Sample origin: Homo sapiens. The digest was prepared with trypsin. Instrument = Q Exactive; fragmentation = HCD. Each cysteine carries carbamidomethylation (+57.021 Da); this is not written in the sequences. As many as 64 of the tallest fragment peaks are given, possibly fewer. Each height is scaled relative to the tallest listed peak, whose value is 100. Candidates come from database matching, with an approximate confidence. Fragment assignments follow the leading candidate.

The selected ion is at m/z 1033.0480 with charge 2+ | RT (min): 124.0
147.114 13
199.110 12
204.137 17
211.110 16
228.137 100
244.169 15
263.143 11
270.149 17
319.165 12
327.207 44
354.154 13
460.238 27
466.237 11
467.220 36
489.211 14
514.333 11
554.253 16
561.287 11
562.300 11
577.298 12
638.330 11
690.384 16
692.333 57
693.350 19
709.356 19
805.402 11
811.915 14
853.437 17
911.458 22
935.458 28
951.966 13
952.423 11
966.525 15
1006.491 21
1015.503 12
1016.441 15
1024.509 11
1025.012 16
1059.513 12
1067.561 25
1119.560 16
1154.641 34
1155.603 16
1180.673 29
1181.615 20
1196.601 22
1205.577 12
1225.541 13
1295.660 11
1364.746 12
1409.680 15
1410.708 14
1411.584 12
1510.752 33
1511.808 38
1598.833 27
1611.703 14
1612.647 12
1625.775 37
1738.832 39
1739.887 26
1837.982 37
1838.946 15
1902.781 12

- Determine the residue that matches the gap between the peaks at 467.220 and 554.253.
  The two peaks differ by 87.033; this matches serine (S), residue mass 87.032.

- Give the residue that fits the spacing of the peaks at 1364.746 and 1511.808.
  The interval measures 147.062 and matches phenylalanine (F), residue mass 147.068.

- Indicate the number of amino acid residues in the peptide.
  Peptide length = 18 residues.

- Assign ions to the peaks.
  467.220 (y4) | 554.253 (y5) | 911.458 (y8) | 1067.561 (y9) | 1295.660 (y11) | 1409.680 (y12) | 1510.752 (y13) | 1625.775 (y14) | 1738.832 (y15) | 228.137 (b2) | 327.207 (b3) | 1364.746 (b12) | 1511.808 (b13) | 1598.833 (b14) | 211.110 (b2-NH3) | 1024.509 (precursor-NH3++) | 1025.012 (precursor-NH3++ isotope)

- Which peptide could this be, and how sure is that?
  VQVLDTNDLRPLFSPTSY (prob. 99%)

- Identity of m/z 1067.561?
  m/z 1067.561 = y9; the last 9 residues (RPLFSPTSY), charge 1+.

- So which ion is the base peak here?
  The peak at m/z 228.137 is b2: the first 2 residues (VQ), charge 1+.

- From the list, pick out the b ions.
  b2, b3, b12, b13 and b14.